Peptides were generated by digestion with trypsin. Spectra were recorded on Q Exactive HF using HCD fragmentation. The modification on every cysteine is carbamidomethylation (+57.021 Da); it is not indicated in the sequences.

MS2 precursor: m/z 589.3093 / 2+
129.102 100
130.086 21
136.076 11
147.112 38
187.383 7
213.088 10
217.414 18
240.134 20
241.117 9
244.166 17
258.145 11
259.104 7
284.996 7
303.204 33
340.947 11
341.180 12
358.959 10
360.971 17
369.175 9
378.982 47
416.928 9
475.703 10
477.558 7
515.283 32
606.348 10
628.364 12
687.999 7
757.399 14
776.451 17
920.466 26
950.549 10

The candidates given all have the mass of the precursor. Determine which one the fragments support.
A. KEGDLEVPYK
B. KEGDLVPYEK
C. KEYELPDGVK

The answer is C, KEYELPDGVK.

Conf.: confident
Assigned peaks: 129.102 is y1-18; 130.086 is y1-17; 136.076 is Imm-Y; 147.112 is y1; 213.088 is internal PD; 240.134 is b2-18; 241.117 is b2-17; 258.145 is b2; 303.204 is y3; 369.175 is internal PDGV; 515.283 is y5; 628.364 is y6; 757.399 is y7; 920.466 is y8